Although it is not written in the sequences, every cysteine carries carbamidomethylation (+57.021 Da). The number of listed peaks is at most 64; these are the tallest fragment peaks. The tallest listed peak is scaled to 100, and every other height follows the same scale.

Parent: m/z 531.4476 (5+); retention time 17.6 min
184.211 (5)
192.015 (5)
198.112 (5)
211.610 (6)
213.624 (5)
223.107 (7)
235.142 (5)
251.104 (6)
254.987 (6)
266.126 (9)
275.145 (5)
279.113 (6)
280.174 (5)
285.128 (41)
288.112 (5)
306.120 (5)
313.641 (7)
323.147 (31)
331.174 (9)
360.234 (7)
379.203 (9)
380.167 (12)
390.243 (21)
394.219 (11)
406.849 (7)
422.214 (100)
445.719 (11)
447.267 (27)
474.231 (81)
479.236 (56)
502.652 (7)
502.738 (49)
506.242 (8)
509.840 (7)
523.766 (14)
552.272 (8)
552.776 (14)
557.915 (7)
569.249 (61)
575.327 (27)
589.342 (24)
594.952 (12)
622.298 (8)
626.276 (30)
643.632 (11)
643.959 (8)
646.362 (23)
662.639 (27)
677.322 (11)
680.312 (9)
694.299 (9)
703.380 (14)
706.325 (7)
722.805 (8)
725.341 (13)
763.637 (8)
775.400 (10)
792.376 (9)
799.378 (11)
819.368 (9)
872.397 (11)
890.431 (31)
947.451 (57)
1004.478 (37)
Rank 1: HQGVM(ox)VGMGQKDCYVGDEAQSKRG
Estimated probability: 90%
Molecular formula: C107H173N35O38S3 | Calculated mass: 2652.1843 Da | Precursor error: +6.5 ppm | Cleavages seen: 15 of 23 | Precursor neutral mass: 2652.202 Da | Residues the ladder does not order: H1-Q2, M8-C13, K22-G24
Fragment ions: y3 +KRG (360.234), y4 +S (447.267), y5 +Q (575.327), y6 +A (646.362), y7 +E (775.400), y8 +D (890.431), y8^2 (445.719), y9 +G (947.451), y9^2 (474.231), y10^2 +V (523.766), y17^3 (643.632), y18^3 +G (662.639), b2 +HQ (266.126), b3 +G (323.147), b4 +V (422.214), b4^2 (211.610), b5 +M(ox) (569.249), b5^2 (285.128), b7 +VG (725.341), b13^2 (722.805), y7-H2O^2 (379.203), b3-NH3 (306.120), b8-CH4SO (792.376), a4 (394.219)

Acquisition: The sample was prepared from Homo sapiens. Sample conditions: material: extracellular vesicles from monocyte-derived macrophages. Fragmentation used: HCD.